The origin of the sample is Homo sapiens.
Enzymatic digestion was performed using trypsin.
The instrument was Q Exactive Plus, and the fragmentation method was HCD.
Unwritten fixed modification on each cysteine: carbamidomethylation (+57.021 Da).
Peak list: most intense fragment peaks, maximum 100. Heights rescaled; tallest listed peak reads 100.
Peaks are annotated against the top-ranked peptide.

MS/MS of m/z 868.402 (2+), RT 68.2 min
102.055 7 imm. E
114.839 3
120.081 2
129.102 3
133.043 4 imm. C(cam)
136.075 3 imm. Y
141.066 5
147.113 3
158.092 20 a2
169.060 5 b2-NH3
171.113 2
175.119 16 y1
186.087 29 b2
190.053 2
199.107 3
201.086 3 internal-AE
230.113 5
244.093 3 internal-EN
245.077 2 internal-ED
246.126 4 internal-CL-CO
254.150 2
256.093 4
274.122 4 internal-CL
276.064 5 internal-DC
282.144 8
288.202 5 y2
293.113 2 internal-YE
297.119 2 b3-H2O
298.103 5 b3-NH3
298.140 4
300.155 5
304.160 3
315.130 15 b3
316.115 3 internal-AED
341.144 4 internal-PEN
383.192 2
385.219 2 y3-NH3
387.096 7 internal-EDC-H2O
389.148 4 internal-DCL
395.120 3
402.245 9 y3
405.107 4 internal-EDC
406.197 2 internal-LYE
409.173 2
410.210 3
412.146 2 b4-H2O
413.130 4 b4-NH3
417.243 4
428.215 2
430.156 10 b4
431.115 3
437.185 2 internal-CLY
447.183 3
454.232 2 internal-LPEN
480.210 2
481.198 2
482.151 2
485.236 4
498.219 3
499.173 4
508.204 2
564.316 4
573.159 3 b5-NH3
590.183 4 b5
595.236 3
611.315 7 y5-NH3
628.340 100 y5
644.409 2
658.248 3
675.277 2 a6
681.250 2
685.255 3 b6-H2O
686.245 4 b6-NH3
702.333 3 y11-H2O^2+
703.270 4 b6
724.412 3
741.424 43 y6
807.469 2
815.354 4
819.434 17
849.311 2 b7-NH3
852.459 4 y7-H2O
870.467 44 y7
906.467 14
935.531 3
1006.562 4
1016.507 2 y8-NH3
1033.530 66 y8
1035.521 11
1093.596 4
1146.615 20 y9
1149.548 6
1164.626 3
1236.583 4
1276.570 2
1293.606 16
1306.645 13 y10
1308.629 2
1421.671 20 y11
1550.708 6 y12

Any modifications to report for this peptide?
The answer is no.

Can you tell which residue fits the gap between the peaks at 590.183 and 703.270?
The two peaks differ by 113.087; this matches leucine or isoleucine (L/I), residue mass 113.084.

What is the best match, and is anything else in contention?
NAEDCLYELPENIR (almost certain, 99%)

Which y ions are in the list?
y1, y2, y3, y5, y6, y7, y8, y9, y10, y11 and y12.

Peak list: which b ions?
b2, b3, b4, b5 and b6.

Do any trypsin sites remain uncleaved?
There are none.